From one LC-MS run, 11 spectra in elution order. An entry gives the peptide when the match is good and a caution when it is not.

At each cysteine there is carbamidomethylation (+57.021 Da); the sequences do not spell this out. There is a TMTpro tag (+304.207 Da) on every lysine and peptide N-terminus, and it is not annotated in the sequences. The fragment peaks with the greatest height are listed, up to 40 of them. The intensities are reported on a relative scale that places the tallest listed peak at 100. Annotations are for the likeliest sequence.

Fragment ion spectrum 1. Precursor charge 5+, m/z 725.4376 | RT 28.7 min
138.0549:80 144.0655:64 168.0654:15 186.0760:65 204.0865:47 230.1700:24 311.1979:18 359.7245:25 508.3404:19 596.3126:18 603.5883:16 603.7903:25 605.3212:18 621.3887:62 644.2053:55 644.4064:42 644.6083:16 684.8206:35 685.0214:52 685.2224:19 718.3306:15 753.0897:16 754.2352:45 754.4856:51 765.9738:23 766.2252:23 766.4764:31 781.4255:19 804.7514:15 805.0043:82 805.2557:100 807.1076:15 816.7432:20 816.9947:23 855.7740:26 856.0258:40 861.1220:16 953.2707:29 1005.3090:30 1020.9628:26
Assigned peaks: no assignments
Call: no reliable match
Measured neutral mass: 3622.152 Da

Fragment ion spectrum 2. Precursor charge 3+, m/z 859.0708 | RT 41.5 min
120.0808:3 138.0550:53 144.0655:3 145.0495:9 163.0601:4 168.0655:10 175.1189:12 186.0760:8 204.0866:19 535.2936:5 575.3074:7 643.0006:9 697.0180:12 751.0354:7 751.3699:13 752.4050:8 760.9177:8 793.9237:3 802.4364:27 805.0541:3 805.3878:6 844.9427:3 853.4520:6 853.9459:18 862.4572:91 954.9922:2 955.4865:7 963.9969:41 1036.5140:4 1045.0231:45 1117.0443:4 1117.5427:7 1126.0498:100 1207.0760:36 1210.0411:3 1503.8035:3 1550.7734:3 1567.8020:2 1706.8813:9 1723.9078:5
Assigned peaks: no assignments
Call: unidentified
Measured neutral mass: 2574.191 Da

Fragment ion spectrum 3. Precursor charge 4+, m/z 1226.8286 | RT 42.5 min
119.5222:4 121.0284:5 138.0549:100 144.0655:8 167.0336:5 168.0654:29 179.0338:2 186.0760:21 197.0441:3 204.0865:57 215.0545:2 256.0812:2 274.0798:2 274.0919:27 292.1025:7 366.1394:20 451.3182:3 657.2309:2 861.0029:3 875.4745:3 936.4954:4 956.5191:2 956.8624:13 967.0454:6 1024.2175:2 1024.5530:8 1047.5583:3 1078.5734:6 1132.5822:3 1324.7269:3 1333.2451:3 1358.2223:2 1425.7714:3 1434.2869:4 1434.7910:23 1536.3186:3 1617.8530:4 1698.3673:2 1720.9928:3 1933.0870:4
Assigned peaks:
138.0549 → oxonium HexNAc fragment
204.0865 → oxonium HexNAc
168.0654 → oxonium HexNAc-2H2O
274.0919 → oxonium NeuAc-H2O
1434.7910 → Y1++
186.0760 → oxonium HexNAc-H2O
366.1394 → oxonium HexHexNAc
956.8624 → Y1+++
144.0655 → oxonium HexNAc fragment
1024.5530 → Y2+++
292.1025 → oxonium NeuAc
1078.5734 → Y3+++
967.0454 → y12++
1933.0870 → y12
861.0029 → y10++
1132.5822 → Y4+++
875.4745 → y5
451.3182 → y1
1720.9928 → y10
1536.3186 → Y2++
1333.2451 → Y0++
1047.5583 → y7
657.2309 → oxonium HexHexNAcNeuAc
1698.3673 → Y4++
Call: N(HexNAc4Hex7NeuAc1)NSIPDKQITASSSYK at M+1
Assignment confidence: fairly high
Competing matches: n/a
Share of listed intensity explained: 88%
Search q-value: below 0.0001
Protein's organism: Homo sapiens
Measured neutral mass: 4903.285 Da (M+1 peak)
Order not shown by the fragments: N1-I4, P5-D6, K7-I9, T10-A11, S12-Y15

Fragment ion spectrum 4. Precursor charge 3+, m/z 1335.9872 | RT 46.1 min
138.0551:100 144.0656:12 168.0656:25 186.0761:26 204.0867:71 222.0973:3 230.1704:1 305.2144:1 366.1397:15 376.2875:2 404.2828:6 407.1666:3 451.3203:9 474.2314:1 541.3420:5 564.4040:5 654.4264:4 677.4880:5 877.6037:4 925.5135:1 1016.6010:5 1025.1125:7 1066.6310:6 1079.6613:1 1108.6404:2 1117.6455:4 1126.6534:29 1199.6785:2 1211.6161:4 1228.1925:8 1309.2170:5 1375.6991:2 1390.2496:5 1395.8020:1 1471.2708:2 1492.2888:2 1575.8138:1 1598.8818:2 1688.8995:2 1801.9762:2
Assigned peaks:
138.0551 → oxonium HexNAc fragment
204.0867 → oxonium HexNAc
1126.6534 → Y1++
186.0761 → oxonium HexNAc-H2O
168.0656 → oxonium HexNAc-2H2O
366.1397 → oxonium HexHexNAc
144.0656 → oxonium HexNAc fragment
451.3203 → y1
1228.1925 → Y2++
1025.1125 → Y0++
404.2828 → b1
541.3420 → b2
677.4880 → y3
1309.2170 → Y3++
564.4040 → y2
1390.2496 → Y4++
877.6037 → y5
654.4264 → b3
1199.6785 → Y1+Fuc++
376.2875 → a1
1471.2708 → Y5++
305.2144 → cleaved tag
1079.6613 → y7
1395.8020 → y10
Call: VHINTTSDSILLK with an N-glycan of about 1956 Da, composition not settled, taking the precursor as the M+1 isotope peak
Assignment confidence: fairly high
Competing matches: n/a
Measured neutral mass: 4004.940 Da

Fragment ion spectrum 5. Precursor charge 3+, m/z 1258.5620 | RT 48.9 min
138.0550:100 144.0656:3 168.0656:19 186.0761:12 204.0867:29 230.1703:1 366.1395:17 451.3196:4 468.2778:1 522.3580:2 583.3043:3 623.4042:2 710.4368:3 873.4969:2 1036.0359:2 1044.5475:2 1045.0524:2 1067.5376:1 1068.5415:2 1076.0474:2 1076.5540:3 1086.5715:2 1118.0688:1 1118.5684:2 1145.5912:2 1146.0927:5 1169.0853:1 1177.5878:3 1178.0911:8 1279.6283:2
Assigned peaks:
138.0550 → oxonium HexNAc fragment
204.0867 → oxonium HexNAc
168.0656 → oxonium HexNAc-2H2O
366.1395 → oxonium HexHexNAc
186.0761 → oxonium HexNAc-H2O
1178.0911 → Y1++ iso1
451.3196 → y1
144.0656 → oxonium HexNAc fragment
710.4368 → y4
1177.5878 → Y1++
1076.5540 → Y0++ iso1
583.3043 → b2
522.3580 → y2
623.4042 → y3
873.4969 → y5
1076.0474 → Y0++
468.2778 → b1
Call: YDFN(HexNAc4Hex5)SSM(ox)LYSTAK
Assignment confidence: fairly high
Competing matches: n/a
Precursor error: -0.7 ppm
Share of listed intensity explained: 89%
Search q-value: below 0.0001
Protein's organism: Homo sapiens
Measured neutral mass: 3772.664 Da
Order not shown by the fragments: F3-L8

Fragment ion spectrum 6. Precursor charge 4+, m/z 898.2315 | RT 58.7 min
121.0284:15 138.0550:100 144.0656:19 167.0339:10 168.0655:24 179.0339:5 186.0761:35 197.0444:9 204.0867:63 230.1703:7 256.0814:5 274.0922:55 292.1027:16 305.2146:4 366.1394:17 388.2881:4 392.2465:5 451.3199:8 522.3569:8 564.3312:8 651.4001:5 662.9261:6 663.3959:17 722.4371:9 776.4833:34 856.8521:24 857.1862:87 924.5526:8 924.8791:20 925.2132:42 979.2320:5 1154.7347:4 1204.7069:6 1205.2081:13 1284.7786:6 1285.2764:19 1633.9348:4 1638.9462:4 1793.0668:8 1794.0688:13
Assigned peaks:
138.0550 → oxonium HexNAc fragment
204.0867 → oxonium HexNAc
274.0922 → oxonium NeuAc-H2O
925.2132 → Y1+++ iso2
186.0761 → oxonium HexNAc-H2O
776.4833 → b5
168.0655 → oxonium HexNAc-2H2O
856.8521 → Y0+++
924.8791 → Y1+++ iso1
1285.2764 → Y0++ iso1
144.0656 → oxonium HexNAc fragment
366.1394 → oxonium HexHexNAc
663.3959 → b4
292.1027 → oxonium NeuAc
1794.0688 → y11 iso1
722.4371 → y4
564.3312 → b3
924.5526 → Y1+++
1793.0668 → y11
522.3569 → y2
451.3199 → y1
1284.7786 → Y0++
662.9261 → y7++
392.2465 → b1
651.4001 → y3
305.2146 → cleaved tag
1154.7347 → y5
Call: SATVIPEIEGIKAEAK and O-linked sugar of composition HexNAc2Hex2NeuAc1 (+1021.360 Da), position not fixed by the fragments
Assignment confidence: fairly high
Competing matches: n/a
Measured neutral mass: 3588.897 Da

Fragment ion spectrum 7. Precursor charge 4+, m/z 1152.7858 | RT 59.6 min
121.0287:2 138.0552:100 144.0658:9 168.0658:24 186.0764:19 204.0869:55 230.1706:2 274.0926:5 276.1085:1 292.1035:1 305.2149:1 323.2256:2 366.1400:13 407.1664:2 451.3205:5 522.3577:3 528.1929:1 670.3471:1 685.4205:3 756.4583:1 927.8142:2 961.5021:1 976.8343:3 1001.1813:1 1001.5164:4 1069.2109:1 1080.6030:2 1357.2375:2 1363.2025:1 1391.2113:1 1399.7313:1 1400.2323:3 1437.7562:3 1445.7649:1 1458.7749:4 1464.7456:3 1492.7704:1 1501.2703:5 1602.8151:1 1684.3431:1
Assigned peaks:
138.0552 → oxonium HexNAc fragment
204.0869 → oxonium HexNAc
168.0658 → oxonium HexNAc-2H2O
186.0764 → oxonium HexNAc-H2O
366.1400 → oxonium HexHexNAc
144.0658 → oxonium HexNAc fragment
1501.2703 → Y1++
451.3205 → y1
522.3577 → y2
1400.2323 → Y0++ iso1
685.4205 → y3
1437.7562 → b9
1080.6030 → b6
1399.7313 → Y0++
756.4583 → y4
1602.8151 → Y2++
305.2149 → cleaved tag
528.1929 → oxonium Hex2HexNAc
1001.1813 → Y1+++
Call: YELRVDLEDFENNTAYAK plus an N-glycan near 1810 Da; its composition is open
Assignment confidence: fairly high
Competing matches: n/a
Measured neutral mass: 4607.114 Da

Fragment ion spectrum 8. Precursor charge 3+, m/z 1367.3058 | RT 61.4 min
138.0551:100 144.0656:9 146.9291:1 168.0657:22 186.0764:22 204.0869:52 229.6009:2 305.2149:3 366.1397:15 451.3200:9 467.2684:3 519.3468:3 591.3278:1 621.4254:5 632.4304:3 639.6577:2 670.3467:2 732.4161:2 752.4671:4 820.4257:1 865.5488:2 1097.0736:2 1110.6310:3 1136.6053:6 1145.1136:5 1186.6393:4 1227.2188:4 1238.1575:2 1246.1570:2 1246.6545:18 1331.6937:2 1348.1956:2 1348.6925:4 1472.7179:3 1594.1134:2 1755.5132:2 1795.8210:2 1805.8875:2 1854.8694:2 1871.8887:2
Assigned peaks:
138.0551 → oxonium HexNAc fragment
204.0869 → oxonium HexNAc
186.0764 → oxonium HexNAc-H2O
168.0657 → oxonium HexNAc-2H2O
1246.6545 → Y1++
366.1397 → oxonium HexHexNAc
451.3200 → y1
144.0656 → oxonium HexNAc fragment
621.4254 → y3
1145.1136 → Y0++
752.4671 → y4
1348.6925 → Y2++ iso1
1472.7179 → y10
305.2149 → cleaved tag
519.3468 → b2
1110.6310 → y7
632.4304 → b3
865.5488 → y5
1348.1956 → Y2++
Call: TLLNASCDNMLMGIK plus an N-glycan near 1810 Da; its composition is open, taking the precursor as the M+1 isotope peak
Assignment confidence: fairly high
Competing matches: n/a
Measured neutral mass: 4098.896 Da

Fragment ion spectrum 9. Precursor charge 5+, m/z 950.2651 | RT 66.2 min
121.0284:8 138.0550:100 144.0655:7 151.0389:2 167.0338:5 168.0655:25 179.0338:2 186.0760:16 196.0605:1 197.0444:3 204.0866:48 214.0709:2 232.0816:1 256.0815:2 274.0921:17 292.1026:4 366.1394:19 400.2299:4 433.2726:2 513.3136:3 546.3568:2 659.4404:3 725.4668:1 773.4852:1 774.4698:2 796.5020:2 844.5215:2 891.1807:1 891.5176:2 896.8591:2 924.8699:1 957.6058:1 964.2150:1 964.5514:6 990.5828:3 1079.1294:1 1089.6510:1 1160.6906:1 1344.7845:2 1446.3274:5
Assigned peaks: no assignments
Call: unassigned
Measured neutral mass: 4746.289 Da

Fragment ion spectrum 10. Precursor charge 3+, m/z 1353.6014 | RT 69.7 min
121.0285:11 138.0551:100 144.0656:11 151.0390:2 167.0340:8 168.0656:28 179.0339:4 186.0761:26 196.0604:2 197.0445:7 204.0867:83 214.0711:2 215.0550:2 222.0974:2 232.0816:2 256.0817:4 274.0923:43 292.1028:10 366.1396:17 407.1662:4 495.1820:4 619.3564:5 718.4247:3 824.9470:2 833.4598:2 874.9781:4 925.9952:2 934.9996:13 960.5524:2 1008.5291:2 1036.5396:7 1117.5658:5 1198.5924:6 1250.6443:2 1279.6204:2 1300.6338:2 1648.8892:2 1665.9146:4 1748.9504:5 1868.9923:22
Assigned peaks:
138.0551 → oxonium HexNAc fragment
204.0867 → oxonium HexNAc
274.0923 → oxonium NeuAc-H2O
168.0656 → oxonium HexNAc-2H2O
186.0761 → oxonium HexNAc-H2O
1868.9923 → Y1
366.1396 → oxonium HexHexNAc
934.9996 → Y1++
144.0656 → oxonium HexNAc fragment
292.1028 → oxonium NeuAc
1036.5396 → Y2++
1198.5924 → Y4++
1117.5658 → Y3++
619.3564 → y5
1665.9146 → Y0
718.4247 → y6
1279.6204 → Y5++
960.5524 → y8
833.4598 → Y0++
Call: N(HexNAc5Hex4Fuc1NeuAc2)ASEIEVPFVTR at M+1
Assignment confidence: fairly high
Competing matches: n/a
Share of listed intensity explained: 84%
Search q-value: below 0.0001
Protein's organism: Homo sapiens
Measured neutral mass: 4057.782 Da (M+1 peak)
Order not shown by the fragments: N1-E4, I5-E6, P8-R12

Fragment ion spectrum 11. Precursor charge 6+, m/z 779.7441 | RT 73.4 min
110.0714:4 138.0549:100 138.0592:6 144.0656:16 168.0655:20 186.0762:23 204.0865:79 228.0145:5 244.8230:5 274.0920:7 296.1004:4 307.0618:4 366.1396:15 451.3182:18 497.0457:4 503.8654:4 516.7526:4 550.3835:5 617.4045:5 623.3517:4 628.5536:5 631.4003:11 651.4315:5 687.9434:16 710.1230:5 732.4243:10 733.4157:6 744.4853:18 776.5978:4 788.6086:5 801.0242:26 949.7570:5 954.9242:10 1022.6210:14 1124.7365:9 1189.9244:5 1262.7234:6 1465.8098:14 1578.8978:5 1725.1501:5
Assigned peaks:
138.0549 → oxonium HexNAc fragment
204.0865 → oxonium HexNAc
801.0242 → b13++
186.0762 → oxonium HexNAc-H2O
168.0655 → oxonium HexNAc-2H2O
744.4853 → b12++
451.3182 → y1
144.0656 → oxonium HexNAc fragment
687.9434 → b11++
366.1396 → oxonium HexHexNAc
1022.6210 → Y1+++
631.4003 → b10++
954.9242 → Y0+++
1124.7365 → b9
1262.7234 → y9
550.3835 → y2
651.4315 → y3
110.0714 → imm(H)
623.3517 → y9-NH3++
Call: APLGGVILVHLIIPGLNETTVK plus an N-glycan near 1810 Da; its composition is open, taking the precursor as the M+1 isotope peak
Assignment confidence: fairly high
Competing matches: n/a
Measured neutral mass: 4672.421 Da

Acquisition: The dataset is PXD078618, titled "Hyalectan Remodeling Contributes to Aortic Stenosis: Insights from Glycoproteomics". Organism(s): Homo sapiens. Guanidine HCl extracts of valve leaflets; reduction, alkylation, trypsin/LysC digestion, C18 cleanup, TMTpro 16plex labelling, HILIC-Z glycopeptide enrichment into 16 fractions; nanoLC C18 on Orbitrap Ascend with HCD-alt-EThcD. Sample details: material: aortic valve leaflet; extract: guanidine HCl extract, glycopeptide enriched (HILIC-Z); multiplexed groups: control valve, noncalcified and calcified regions of diseased valve, pooled reference. Proteolytic enzyme: trypsin. Instrument = Orbitrap Ascend; fragmentation = HCD.